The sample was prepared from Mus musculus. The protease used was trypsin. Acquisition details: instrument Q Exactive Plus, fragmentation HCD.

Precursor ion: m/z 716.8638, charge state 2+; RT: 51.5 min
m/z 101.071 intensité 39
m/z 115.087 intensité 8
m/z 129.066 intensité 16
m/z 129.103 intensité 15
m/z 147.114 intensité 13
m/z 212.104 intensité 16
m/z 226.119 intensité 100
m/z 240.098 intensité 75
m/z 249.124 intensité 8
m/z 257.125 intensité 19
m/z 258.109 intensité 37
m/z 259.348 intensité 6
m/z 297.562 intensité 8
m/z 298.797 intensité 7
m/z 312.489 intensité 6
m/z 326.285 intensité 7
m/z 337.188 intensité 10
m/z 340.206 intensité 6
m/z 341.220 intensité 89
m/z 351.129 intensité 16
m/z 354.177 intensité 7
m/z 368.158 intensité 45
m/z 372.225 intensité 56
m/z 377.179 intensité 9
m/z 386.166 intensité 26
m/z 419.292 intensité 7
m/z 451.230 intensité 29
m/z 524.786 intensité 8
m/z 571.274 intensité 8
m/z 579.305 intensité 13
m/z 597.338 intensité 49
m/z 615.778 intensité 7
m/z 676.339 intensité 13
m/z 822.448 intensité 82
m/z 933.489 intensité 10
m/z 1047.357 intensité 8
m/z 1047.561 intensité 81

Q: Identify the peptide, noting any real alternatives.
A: EQQPQPQPQPQK
Confidence: firm, 99%

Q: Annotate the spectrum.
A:
  147.114 y1
  372.225 y3
  597.338 y5
  822.448 y7
  1047.561 y9
  258.109 b2
  386.166 b3
  129.103 y1-H2O
  933.489 y8-NH3
  240.098 b2-H2O
  368.158 b3-H2O
  226.119 int QP
  257.125 int QQ
  354.177 int QQP
  451.230 int QPQP
  676.339 int PQPQPQ
  101.071 Imm-Q